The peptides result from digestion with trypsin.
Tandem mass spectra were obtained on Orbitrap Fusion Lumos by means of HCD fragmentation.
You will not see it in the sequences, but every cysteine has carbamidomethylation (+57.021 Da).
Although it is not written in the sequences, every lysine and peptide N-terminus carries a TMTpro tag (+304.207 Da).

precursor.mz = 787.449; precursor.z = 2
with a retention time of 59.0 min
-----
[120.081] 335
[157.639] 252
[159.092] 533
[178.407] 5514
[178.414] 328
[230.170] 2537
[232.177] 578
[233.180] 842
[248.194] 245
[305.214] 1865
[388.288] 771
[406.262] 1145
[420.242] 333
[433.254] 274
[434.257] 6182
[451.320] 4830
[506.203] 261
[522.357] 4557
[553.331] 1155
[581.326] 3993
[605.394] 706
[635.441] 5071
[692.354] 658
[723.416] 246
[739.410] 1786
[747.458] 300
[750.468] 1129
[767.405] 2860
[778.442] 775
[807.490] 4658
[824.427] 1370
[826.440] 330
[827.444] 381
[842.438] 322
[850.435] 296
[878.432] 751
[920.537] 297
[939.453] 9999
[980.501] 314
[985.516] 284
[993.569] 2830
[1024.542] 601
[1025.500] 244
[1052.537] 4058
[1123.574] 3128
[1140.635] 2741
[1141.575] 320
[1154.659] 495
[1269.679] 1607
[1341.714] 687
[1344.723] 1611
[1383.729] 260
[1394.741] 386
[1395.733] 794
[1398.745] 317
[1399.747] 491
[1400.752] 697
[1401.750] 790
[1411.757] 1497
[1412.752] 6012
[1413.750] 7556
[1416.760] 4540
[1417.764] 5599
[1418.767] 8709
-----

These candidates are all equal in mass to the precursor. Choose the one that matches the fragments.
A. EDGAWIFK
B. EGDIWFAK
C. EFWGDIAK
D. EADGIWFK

(C)

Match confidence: almost certain, 99%
Peak labels: y(1) 451.320 | y(2) 522.357 | y(3) 635.441 | y(4) 750.468 | y(5) 807.490 | y(6) 993.569 | y(7) 1140.635 | b(1) 434.257 | b(2) 581.326 | b(3) 767.405 | b(4) 824.427 | b(5) 939.453 | b(6) 1052.537 | b(7) 1123.574 | a(1) 406.262 | a(2) 553.331 | a(3) 739.410 | a(6) 1024.542 | precursor-H2O(2+) 778.442 | int(FWGD) 506.203 | Imm-F 120.081 | Imm-W 159.092 | tag ion 305.214